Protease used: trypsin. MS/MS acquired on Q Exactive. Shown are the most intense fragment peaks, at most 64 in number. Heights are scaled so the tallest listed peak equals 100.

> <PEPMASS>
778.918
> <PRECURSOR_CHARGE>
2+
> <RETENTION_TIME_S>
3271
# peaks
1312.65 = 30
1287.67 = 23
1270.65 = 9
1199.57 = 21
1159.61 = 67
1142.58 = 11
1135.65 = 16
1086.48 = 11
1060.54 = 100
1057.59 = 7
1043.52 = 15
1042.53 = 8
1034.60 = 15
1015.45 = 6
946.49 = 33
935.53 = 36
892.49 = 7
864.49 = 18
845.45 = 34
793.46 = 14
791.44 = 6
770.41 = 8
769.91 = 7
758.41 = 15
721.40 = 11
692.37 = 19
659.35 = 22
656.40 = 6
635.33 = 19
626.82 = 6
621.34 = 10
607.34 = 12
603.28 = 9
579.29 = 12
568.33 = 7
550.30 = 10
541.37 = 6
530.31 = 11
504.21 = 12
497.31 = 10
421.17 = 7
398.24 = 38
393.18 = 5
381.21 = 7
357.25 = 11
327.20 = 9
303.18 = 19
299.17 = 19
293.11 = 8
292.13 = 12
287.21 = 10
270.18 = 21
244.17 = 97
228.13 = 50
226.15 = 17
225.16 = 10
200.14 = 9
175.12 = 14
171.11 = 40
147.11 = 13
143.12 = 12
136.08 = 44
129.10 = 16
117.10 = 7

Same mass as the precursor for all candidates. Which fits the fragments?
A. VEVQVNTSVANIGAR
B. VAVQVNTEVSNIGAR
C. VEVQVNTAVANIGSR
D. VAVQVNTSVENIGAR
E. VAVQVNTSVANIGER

D, VAVQVNTSVENIGAR. The number of matched b and y ions is 4 for A, 12 for B, 2 for C, 14 for D and 12 for E.

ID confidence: 0.90
Fragment matches: y1 175.12, y3 303.18, y5 530.31, y6 659.35, y7 758.41, y8 845.45, y9 946.49, y10 1060.54, y11 1159.61, y12 1287.67, b2 171.11, b3 270.18, b4 398.24, b5 497.31, y10-H2O 1042.53, y10-NH3 1043.52, y11-NH3 1142.58, y12-NH3 1270.65, y12-H2O^2 635.33, b4-NH3 381.21, a2 143.12, precursor-NH3^2 770.41, VQ-CO internal 200.14, VQ internal 228.13, AVQ internal 299.17, VQV internal 327.20